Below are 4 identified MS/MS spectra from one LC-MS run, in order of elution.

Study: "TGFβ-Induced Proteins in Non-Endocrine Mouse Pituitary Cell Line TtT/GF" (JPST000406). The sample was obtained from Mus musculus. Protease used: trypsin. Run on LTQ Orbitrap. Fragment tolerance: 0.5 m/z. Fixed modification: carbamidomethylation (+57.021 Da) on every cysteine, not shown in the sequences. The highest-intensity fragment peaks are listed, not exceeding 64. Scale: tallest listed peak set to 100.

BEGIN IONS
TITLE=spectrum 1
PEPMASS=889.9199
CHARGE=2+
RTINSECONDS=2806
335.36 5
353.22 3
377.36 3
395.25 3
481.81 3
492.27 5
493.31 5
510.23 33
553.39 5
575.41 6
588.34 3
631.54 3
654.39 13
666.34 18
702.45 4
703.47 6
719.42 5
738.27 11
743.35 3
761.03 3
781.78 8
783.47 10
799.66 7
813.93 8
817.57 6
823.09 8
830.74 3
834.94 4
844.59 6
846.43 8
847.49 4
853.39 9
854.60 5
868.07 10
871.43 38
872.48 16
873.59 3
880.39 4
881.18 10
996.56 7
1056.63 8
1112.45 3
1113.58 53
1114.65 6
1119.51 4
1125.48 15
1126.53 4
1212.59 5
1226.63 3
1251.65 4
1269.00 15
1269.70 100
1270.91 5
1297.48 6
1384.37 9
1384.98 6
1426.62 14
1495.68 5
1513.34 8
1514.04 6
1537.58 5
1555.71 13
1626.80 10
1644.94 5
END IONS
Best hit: K(+6.02)MEDGVGCLETAEEAK(+6.02) (prob. 99%)
Elemental formula: C59[13C]12H119N19O29S2 | Cleavages seen: 13 of 15 | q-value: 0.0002 | Organism: Mus musculus
Matched peaks: 353.22: y3, 553.39: y5, 654.39: y6, 783.47: y7, 1056.63: y9, 1113.58: y10, 1212.59: y11, 1269.70: y12, 823.09: y15++, 395.25: b3, 510.23: b4, 666.34: b6, 996.56: b9, 1125.48: b10, 1226.63: b11, 1297.48: b12, 1426.62: b13, 1555.71: b14, 1626.80: b15, 1251.65: y12-H2O, 1495.68: y14-H2O, 377.36: b3-H2O, 492.27: b4-H2O, 813.93: b15++ or y15-H2O++, 881.18: precursor-H2O++, 1114.65: y10 isotope, 1126.53: b10 isotope

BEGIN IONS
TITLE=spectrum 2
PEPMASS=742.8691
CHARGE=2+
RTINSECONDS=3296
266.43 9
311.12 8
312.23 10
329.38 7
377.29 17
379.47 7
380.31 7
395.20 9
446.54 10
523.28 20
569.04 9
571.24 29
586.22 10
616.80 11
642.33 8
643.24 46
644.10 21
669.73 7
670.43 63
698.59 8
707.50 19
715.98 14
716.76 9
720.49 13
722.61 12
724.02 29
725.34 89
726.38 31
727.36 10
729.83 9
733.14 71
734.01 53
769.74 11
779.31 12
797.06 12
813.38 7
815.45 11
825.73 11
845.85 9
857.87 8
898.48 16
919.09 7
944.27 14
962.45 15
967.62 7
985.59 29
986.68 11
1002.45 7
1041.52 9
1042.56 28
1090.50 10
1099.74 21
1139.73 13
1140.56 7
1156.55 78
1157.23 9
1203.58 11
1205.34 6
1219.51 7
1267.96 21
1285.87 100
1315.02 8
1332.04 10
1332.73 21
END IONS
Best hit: AQEGGGSEVFQELK(+6.02) (prob. 99%)
Elemental formula: C57[13C]6H99N17O24 | Cleavages seen: 12 of 13 | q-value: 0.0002 | Organism: Mus musculus
Matched peaks: 266.43: y2, 395.20: y3, 523.28: y4, 670.43: y5, 898.48: y7, 985.59: y8, 1042.56: y9, 1099.74: y10, 1156.55: y11, 1285.87: y12, 643.24: y12++, 707.50: y13++, 329.38: b3, 815.45: b9, 962.45: b10, 1090.50: b11, 1219.51: b12, 1332.73: b13, 377.29: y3-H2O, 967.62: y8-H2O, 311.12: b3-H2O, 312.23: b3-NH3, 986.68: y8 isotope

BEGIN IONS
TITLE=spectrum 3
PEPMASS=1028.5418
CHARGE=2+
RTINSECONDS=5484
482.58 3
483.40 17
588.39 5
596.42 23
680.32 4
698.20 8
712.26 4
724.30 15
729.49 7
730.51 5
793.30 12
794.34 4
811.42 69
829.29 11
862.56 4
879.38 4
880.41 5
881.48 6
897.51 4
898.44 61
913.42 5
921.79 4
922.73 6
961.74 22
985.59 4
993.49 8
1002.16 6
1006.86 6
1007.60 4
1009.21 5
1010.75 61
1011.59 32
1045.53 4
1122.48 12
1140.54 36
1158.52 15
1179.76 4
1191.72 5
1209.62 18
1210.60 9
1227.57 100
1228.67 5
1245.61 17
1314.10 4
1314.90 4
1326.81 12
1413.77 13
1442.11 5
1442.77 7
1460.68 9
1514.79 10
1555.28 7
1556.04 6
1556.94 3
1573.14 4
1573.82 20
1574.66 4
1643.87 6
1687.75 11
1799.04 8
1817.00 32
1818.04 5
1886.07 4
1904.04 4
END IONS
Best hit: VLSLETSVSELSSQLNESK(+6.02) (prob. 99%)
Elemental formula: C80[13C]6H148N22O35 | Cleavages seen: 16 of 18 | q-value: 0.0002 | Organism: Mus musculus
Matched peaks: 483.40: y4, 596.42: y5, 724.30: y6, 811.42: y7, 898.44: y8, 1140.54: y10, 1227.57: y11, 1326.81: y12, 1413.77: y13, 1514.79: y14, 1643.87: y15, 922.73: y17++, 829.29: b8, 1045.53: b10, 1158.52: b11, 1245.61: b12, 1460.68: b14, 1573.82: b15, 1687.75: b16, 1817.00: b17, 1904.04: b18, 793.30: y7-H2O, 880.41: y8-H2O, 881.48: y8-NH3, 993.49: y9-H2O, 1122.48: y10-H2O, 1209.62: y11-H2O, 712.26: b7-H2O, 1442.77: b14-H2O, 1799.04: b17-H2O, 1886.07: b18-H2O, 1210.60: y11-H2O isotope, 1228.67: y11 isotope, 1574.66: b15 isotope, 1818.04: b17 isotope

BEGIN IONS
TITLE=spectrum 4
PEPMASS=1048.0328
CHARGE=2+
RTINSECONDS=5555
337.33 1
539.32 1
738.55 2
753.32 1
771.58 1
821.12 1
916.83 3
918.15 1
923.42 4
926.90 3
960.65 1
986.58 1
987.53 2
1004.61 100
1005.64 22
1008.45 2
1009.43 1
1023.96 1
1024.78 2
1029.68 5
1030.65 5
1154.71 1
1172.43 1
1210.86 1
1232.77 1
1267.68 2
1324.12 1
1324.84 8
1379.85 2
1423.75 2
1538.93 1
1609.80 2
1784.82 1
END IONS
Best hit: EIGWADVGGWTGQGGSILGTK(+6.02) (prob. 90%)
Elemental formula: C87[13C]6H141N25O30 | Cleavages seen: 5 of 20 | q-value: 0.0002 | Organism: Mus musculus
Matched peaks: 738.55: y8, 923.42: y10, 1024.78: y11, 1324.84: y14, 926.90: y19++